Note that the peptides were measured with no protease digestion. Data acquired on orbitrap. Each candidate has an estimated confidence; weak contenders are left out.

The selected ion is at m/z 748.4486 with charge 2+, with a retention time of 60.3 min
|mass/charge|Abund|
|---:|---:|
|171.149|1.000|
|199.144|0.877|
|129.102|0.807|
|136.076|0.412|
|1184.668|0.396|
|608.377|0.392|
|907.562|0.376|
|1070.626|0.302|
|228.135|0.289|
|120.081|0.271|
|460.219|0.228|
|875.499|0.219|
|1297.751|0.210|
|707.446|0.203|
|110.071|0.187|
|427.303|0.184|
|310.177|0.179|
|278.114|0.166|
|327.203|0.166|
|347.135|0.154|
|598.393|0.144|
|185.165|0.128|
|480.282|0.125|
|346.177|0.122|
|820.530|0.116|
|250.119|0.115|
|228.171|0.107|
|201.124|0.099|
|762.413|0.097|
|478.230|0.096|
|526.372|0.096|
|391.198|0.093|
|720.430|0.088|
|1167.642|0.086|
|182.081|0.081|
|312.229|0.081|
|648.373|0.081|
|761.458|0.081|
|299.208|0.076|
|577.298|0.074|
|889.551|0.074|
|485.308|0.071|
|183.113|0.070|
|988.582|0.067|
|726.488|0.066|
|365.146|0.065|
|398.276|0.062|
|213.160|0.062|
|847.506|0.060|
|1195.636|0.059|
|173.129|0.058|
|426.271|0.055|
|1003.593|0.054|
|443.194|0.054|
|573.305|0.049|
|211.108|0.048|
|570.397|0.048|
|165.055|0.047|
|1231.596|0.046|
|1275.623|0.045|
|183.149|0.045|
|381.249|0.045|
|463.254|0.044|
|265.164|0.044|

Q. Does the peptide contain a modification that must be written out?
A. No, there is none to report.

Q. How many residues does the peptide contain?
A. The peptide is 13 residues long.

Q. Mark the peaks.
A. 182.081 -> y1 | 310.177 -> y2 | 480.282 -> y4 | 608.377 -> y5 | 707.446 -> y6 | 820.530 -> y7 | 907.562 -> y8 | 1070.626 -> y9 | 1184.668 -> y10 | 1297.751 -> y11 | 199.144 -> b2 | 312.229 -> b3 | 426.271 -> b4 | 463.254 -> y4-NH3 | 889.551 -> y8-H2O | 1167.642 -> y10-NH3 | 171.149 -> a2 | 398.276 -> a4 | 173.129 -> int(SI-CO) | 183.113 -> int(SI-H2O) | 185.165 -> int(VI-CO) | 201.124 -> int(SI) | 213.160 -> int(VI) | 228.135 -> int(IN) | 228.171 -> int(VK) | 250.119 -> int(NY-CO) | 278.114 -> int(NY) | 299.208 -> int(KGL) | 327.203 -> int(VIN) | 347.135 -> int(NYS-H2O) | 365.146 -> int(NYS) | 391.198 -> int(INY) | 427.303 -> int(KGLK) | 478.230 -> int(INYS) | 136.076 -> imm(Y)

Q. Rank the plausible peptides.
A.
1. VVINYSIVKGLKY [99%]

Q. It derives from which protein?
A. Ena/VASP-like protein (EVL, Q9UI08), residues 59 to 71.